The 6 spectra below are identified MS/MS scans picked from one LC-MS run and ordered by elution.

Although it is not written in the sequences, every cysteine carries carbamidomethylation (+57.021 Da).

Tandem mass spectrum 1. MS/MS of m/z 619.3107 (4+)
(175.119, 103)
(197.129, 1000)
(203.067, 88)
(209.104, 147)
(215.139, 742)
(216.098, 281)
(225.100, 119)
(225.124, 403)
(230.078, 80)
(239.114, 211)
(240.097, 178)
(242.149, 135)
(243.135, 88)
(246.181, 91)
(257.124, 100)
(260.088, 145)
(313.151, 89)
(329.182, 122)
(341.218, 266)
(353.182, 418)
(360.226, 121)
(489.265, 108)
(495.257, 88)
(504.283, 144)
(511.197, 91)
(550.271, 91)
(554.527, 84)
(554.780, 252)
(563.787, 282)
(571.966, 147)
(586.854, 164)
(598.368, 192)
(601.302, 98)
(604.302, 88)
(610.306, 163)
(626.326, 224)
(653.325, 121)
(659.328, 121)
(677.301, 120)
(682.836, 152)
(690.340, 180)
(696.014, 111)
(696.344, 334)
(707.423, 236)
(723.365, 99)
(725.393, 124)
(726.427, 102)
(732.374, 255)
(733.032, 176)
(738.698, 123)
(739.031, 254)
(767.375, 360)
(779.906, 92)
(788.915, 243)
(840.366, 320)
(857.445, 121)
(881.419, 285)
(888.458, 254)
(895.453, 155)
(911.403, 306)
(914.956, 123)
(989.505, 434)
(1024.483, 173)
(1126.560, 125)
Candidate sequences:
  ELEQFNHLVTHHTYVHENVK (confidence 0.98)
Residues whose order the peaks leave open: E1-L2, E3-N6, T10-H11, V19-K20
Ion assignments:
- 246.18: y2
- 360.23: y3
- 489.27: y4
- 626.33: y5
- 725.39: y6
- 888.46: y7
- 989.51: y8
- 495.26: y8^2
- 1126.56: y9
- 563.79: y9^2
- 682.84: y11^2
- 732.37: y12^2
- 788.92: y13^2
- 857.45: y14^2
- 571.97: y14^3
- 243.14: b2
- 554.78: y9-H2O^2
- 723.37: y12-H2O^2
- 779.91: y13-H2O^2
- 225.12: b2-H2O
- 215.14: a2

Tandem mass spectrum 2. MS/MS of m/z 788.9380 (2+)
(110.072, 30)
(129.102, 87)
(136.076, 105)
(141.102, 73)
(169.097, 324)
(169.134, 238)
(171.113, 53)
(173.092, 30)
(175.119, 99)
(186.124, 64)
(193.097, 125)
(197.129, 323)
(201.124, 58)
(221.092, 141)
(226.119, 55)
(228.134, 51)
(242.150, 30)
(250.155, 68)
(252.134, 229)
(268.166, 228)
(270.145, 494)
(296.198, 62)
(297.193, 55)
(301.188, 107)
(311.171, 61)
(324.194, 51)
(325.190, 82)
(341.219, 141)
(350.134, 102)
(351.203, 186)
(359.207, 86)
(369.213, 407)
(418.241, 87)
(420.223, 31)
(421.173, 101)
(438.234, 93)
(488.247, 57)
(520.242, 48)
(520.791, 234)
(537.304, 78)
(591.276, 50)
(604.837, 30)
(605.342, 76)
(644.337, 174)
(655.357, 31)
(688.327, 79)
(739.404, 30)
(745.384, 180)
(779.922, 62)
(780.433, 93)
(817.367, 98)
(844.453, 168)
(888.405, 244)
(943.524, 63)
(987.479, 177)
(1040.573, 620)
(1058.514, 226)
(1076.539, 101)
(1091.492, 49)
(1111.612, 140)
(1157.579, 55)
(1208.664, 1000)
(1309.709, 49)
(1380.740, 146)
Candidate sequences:
  VPATPAPVVTPEAATR (confidence 0.99)
Residues whose order the peaks leave open: P11-E12, A13-T15
Ion assignments:
- 175.12: y1
- 418.24: y4
- 644.34: y6
- 745.38: y7
- 844.45: y8
- 943.52: y9
- 1040.57: y10
- 520.79: y10^2
- 1111.61: y11
- 1208.66: y12
- 604.84: y12^2
- 1309.71: y13
- 655.36: y13^2
- 1380.74: y14
- 739.40: y15^2
- 197.13: b2
- 268.17: b3
- 369.21: b4
- 537.30: b6
- 250.16: b3-H2O
- 351.20: b4-H2O
- 169.13: a2
- 341.22: a4
- 141.10: PA-CO internal
- 169.10: PA internal
- 173.09: AT internal
- 201.12: VT internal
- 252.13: PAT-H2O internal
- 270.15: PAT internal
- 296.20: PVV internal
- 438.23: PATPA internal

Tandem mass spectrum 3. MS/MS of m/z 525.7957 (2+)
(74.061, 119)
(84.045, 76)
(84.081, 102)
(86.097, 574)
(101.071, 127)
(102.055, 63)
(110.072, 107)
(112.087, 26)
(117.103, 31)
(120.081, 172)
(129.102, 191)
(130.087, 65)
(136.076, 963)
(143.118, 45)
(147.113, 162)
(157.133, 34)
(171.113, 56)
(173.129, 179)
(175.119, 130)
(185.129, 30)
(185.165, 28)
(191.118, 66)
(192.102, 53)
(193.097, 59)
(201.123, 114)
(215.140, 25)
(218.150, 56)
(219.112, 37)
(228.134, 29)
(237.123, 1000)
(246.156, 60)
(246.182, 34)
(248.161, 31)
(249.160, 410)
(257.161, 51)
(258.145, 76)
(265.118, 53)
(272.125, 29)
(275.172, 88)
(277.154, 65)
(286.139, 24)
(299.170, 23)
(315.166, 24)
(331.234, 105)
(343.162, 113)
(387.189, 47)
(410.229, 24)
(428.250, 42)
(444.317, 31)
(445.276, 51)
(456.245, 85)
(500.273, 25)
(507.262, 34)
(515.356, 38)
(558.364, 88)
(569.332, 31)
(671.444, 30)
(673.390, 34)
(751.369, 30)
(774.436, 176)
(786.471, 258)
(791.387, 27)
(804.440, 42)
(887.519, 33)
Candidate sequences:
  YLTDLGIQK (confidence 0.99)
Residues whose order the peaks leave open: G6-I7
Ion assignments:
- 147.11: y1
- 275.17: y2
- 445.28: y4
- 558.36: y5
- 673.39: y6
- 774.44: y7
- 887.52: y8
- 277.15: b2
- 129.10: y1-H2O
- 130.09: y1-NH3
- 257.16: y2-H2O
- 258.15: y2-NH3
- 428.25: y4-NH3
- 249.16: a2
- 143.12: LG-CO internal
- 171.11: LG internal
- 215.14: LT internal
- 286.14: DLG internal
- 299.17: GIQ internal
- 387.19: TDLG internal
- 74.06: Imm-T
- 84.05: Imm-Q-NH3
- 84.08: Imm-K-NH3
- 86.10: Imm-L/I
- 101.07: Imm-Q
- 136.08: Imm-Y

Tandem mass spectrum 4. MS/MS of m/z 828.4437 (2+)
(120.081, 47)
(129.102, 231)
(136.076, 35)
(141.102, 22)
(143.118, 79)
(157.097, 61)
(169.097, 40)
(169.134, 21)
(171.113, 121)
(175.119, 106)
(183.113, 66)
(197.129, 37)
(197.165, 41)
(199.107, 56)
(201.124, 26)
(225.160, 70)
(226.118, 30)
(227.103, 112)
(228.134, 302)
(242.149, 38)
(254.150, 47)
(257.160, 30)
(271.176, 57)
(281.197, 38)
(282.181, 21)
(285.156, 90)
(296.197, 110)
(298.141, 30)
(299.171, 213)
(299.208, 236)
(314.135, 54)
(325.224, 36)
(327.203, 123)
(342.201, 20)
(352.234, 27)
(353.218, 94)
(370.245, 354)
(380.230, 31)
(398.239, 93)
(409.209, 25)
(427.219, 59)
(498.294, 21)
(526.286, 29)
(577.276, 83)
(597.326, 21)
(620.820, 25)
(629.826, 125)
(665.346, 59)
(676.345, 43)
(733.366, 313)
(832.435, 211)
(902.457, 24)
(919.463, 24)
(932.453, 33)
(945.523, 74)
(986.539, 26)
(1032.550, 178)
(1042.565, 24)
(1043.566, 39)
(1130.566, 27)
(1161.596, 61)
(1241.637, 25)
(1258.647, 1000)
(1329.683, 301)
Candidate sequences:
  GLGVAPESLVGVCLER (confidence 0.99)
Residues whose order the peaks leave open: G1-L2, C13-E15
Ion assignments:
- 175.12: y1
- 577.28: y4
- 676.35: y5
- 733.37: y6
- 832.44: y7
- 945.52: y8
- 1032.55: y9
- 1161.60: y10
- 1258.65: y11
- 629.83: y11^2
- 1329.68: y12
- 665.35: y12^2
- 171.11: b2
- 228.13: b3
- 327.20: b4
- 398.24: b5
- 620.82: y11-H2O^2
- 380.23: b5-H2O
- 143.12: a2
- 299.21: a4
- 370.25: a5
- 129.10: GV-CO internal
- 141.10: AP-CO internal
- 157.10: GV internal
- 169.10: AP internal
- 183.11: SL-H2O internal
- 199.11: PE-CO internal
- 201.12: SL internal
- 227.10: PE internal
- 298.14: APE internal
- 314.14: PES internal
- 427.22: PESL internal
- 526.29: PESLV internal

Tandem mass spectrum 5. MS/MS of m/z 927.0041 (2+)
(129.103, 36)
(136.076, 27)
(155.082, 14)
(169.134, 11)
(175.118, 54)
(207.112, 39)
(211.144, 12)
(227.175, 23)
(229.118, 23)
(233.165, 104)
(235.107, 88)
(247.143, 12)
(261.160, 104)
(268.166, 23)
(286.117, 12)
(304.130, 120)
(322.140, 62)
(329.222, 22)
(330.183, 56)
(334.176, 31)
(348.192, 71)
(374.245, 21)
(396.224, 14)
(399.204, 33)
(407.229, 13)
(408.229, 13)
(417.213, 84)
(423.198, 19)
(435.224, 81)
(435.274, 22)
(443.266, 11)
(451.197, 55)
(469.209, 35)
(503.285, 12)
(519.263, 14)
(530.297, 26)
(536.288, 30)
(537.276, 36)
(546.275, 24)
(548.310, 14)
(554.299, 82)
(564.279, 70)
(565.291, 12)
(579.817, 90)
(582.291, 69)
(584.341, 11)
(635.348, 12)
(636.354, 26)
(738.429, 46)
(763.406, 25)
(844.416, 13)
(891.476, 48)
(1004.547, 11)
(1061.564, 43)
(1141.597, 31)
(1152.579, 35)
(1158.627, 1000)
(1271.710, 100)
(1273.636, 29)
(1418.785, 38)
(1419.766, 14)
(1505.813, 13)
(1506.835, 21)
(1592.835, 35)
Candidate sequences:
  IFSSFIPGLQQAEFLR (confidence 0.99)
Residues whose order the peaks leave open: I1-F2, A12-E13, F14-L15
Ion assignments:
- 175.12: y1
- 435.27: y3
- 635.35: y5
- 763.41: y6
- 891.48: y7
- 1004.55: y8
- 1061.56: y9
- 1158.63: y10
- 579.82: y10^2
- 1271.71: y11
- 636.35: y11^2
- 1418.79: y12
- 1505.81: y13
- 1592.84: y14
- 261.16: b2
- 348.19: b3
- 435.22: b4
- 582.29: b5
- 1141.60: y10-NH3
- 330.18: b3-H2O
- 417.21: b4-H2O
- 564.28: b5-H2O
- 233.17: a2
- 407.23: a4
- 554.30: a5
- 155.08: PG internal
- 207.11: FS-CO internal
- 211.14: IP internal
- 235.11: FS internal
- 268.17: IPG internal
- 304.13: FSS-H2O internal
- 322.14: FSS internal
- 396.22: PGLQ internal
- 469.21: FSSF internal

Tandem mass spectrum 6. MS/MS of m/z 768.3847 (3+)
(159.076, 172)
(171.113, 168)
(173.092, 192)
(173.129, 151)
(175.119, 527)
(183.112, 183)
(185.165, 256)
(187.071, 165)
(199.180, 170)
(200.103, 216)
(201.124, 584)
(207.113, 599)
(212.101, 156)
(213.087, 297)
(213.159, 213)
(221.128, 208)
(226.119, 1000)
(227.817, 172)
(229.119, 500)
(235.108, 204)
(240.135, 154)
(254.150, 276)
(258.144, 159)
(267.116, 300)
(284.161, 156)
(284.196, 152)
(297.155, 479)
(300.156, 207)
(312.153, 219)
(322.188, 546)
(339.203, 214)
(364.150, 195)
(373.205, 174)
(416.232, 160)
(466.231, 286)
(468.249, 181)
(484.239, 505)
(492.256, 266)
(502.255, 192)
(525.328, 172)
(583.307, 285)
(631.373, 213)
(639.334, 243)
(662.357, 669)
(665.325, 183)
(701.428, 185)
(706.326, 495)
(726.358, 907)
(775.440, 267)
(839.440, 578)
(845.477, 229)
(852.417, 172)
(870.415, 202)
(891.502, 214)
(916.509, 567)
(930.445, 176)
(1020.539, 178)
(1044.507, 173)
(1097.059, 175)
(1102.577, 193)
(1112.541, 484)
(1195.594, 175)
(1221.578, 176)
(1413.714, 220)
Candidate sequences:
  ETVTAVPGAAFFDSALSFGM(+15.99)IR (confidence 0.90)
Residues whose order the peaks leave open: E1-A5, V6-F12, D13-A15, G19-I21
Ion assignments:
- 175.12: y1
- 492.26: y4
- 639.33: y5
- 726.36: y6
- 839.44: y7
- 1112.54: y10
- 502.26: b5
- 662.36: y6-CH4SO
- 775.44: y7-CH4SO
- 1413.71: y13-CH4SO
- 213.09: b2-H2O
- 312.15: b3-H2O
- 484.24: b5-H2O
- 583.31: b6-H2O
- 200.10: GAA internal
- 226.12: PGA internal
- 254.15: VPG internal
- 297.16: PGAA internal
- 373.21: TVTA internal

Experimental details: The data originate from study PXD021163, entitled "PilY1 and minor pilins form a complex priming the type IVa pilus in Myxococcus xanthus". Sampled organism(s): Myxococcus xanthus DK 1622. Experimental condition: strain: DK1622 derivative. The protease here was trypsin. Recorded on Q Exactive.